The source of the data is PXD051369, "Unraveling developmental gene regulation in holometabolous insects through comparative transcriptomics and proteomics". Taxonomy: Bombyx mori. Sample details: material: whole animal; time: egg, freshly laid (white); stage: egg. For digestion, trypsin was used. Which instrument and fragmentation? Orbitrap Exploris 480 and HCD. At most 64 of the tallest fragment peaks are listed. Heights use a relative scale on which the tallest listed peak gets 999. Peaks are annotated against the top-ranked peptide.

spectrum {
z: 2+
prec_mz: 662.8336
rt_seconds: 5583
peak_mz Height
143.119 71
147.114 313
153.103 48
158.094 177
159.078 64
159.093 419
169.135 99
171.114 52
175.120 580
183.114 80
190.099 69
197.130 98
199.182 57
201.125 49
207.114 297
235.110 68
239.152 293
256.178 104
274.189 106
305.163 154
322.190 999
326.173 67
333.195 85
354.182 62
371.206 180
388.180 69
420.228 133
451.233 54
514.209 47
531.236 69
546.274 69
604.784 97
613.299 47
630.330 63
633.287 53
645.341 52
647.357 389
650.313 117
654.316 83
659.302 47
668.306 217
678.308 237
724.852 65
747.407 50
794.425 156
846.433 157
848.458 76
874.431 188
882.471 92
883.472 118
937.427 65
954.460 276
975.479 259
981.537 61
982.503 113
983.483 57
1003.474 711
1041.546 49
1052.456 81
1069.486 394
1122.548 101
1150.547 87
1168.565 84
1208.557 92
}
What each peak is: 175.120 [y1 +R], 322.190 [y2 +F], 451.233 [y3 +E], 647.357 [y5 +PV], 794.425 [y6 +F], 954.460 [y7 +C(+57.02)], 1069.486 [y8 +D], 613.299 [y9 2+ +R], 256.178 [b2 +VR], 371.206 [b3 +D], 531.236 [b4 +C(+57.02)], 678.308 [b5 +F], 388.180 [b6 2+ +P], 874.431 [b7 +V], 1003.474 [b8 +E], 1150.547 [b9 +F], 158.094 [y1-NH3], 305.163 [y2-NH3], 630.330 [y5-NH3], 937.427 [y7-NH3], 1052.456 [y8-NH3], 1208.557 [y9-NH3], 604.784 [y9-NH3 2+], 239.152 [b2-NH3], 354.182 [b3-NH3], 514.209 [b4-NH3], 650.313 [a5], 846.433 [a7], 975.479 [a8], 1122.548 [a9], 654.316 [prec-NH3 2+], 169.135 [PV-CO internal], 197.130 [PV internal], 326.173 [PVE internal]
Peptide call: VRDC(+57.02)FPVEFR
Conf.: 99%
Modified residues: carbamidomethylation on C4; Monoisotopic mass: 1323.6394 Da; Precursor neutral mass: 1323.653 Da; Order not fixed by the main ion series: none